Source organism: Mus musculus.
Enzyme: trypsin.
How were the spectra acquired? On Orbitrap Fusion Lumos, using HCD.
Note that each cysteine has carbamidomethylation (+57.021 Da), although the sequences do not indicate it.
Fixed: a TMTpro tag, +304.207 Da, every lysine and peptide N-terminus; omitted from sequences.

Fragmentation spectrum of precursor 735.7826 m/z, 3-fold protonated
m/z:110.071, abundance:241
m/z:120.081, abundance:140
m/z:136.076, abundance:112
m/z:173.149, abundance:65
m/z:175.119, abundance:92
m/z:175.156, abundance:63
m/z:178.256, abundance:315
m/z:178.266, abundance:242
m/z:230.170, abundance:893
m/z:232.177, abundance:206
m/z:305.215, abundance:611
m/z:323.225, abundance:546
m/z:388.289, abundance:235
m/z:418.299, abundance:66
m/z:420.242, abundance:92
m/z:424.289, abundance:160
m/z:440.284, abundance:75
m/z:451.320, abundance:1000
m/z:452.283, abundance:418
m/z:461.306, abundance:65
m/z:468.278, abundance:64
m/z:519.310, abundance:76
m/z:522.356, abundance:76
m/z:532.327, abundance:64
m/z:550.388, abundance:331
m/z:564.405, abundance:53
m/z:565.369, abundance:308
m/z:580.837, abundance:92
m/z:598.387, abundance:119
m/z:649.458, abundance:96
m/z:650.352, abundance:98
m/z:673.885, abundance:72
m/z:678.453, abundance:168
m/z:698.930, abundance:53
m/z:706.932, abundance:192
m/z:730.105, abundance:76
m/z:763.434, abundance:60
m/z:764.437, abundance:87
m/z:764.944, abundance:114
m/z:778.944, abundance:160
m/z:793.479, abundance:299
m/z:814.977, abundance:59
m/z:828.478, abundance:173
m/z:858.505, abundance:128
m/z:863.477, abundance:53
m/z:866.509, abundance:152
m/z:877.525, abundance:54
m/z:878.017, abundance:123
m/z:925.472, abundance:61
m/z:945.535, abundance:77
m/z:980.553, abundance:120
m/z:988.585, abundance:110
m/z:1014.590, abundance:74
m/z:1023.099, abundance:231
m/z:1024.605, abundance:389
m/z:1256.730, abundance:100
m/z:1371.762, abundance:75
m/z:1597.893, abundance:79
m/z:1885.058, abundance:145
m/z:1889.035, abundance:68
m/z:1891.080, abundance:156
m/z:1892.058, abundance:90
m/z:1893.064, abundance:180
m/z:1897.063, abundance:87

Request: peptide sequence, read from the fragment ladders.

The 3+ precursor at m/z 735.7826 corresponds to a neutral mass of 2204.326 Da.

y ladder as read from the C-terminus, with water plus a proton (19.018) as the base:
y1 451.320: +432.302 = K(+304.21)
y2 550.388: +99.068 = V
y3 649.458: +99.070 = V
y5 866.509: +217.051 = possibly C(+57.02) + G
y6 980.553: +114.044 = N
Step from the last y ion to MH+: 1224.78 = a stretch that the mass alone does not identify

b-ion series, N-terminus onward, starting at 1.007 (a proton):
b1 452.283: +451.276 = F with the terminal +304.21
b2 565.369: +113.086 = L/I
b3 678.453: +113.084 = L/I
b4 793.479: +115.026 = D

The complement of y 980.553 lies 432.31 from b 793.479: K(+304.21)

These singly charged ions give only part of the sequence: FLLDKN<217.051>VVK. L is written for L/I.

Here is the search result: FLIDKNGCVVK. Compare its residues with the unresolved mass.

GC(+57.02) accounts for the 217.051 gap (calc. 217.052).
The peptide's calculated mass is 2204.317 Da.

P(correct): 99%
Ions assigned:
451.320: y1
550.388: y2
649.458: y3
866.509: y5
980.553: y6
706.932: y7++
764.437: y8++
877.525: y10++
452.283: b1
565.369: b2
678.453: b3
793.479: b4
698.930: b7++
778.944: b8++
828.478: b9++
878.017: b10++
424.289: a1
730.105: parent-NH3+++
120.081: immonium F
305.215: cleaved tag
764.944: y8++ iso1